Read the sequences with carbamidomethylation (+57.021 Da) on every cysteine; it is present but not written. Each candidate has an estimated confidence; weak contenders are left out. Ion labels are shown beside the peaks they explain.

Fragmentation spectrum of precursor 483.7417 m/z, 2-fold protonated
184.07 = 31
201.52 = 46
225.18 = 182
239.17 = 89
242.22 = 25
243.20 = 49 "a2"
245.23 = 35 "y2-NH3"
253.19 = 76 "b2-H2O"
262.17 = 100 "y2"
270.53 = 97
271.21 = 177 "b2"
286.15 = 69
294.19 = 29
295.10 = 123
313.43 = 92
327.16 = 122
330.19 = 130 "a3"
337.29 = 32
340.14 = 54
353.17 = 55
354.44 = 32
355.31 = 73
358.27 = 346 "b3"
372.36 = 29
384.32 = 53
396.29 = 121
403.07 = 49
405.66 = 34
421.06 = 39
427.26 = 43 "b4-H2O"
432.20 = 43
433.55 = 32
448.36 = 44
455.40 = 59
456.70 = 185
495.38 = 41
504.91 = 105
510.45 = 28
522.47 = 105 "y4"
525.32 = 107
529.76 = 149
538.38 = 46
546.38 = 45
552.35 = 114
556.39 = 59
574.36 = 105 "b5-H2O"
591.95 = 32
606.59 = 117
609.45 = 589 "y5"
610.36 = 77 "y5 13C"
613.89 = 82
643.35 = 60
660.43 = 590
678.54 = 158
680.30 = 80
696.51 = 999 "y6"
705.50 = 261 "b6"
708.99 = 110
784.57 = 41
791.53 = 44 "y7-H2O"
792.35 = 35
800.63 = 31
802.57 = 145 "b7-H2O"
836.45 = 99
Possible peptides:
1) [+27.9949]-ELSSFIDK (80%)

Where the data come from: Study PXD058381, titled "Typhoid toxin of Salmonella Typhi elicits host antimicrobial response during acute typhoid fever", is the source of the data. The origin of the sample is Homo sapiens. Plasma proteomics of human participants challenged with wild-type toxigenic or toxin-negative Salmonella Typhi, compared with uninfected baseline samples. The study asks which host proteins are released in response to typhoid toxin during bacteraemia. Sample conditions: material: blood plasma, immunodepleted of 14 abundant proteins. Proteolysis: trypsin. MS instrument: LTQ Orbitrap Elite | fragmentation: CID. Fragments were measured at unit resolution, so match them within 0.5 m/z.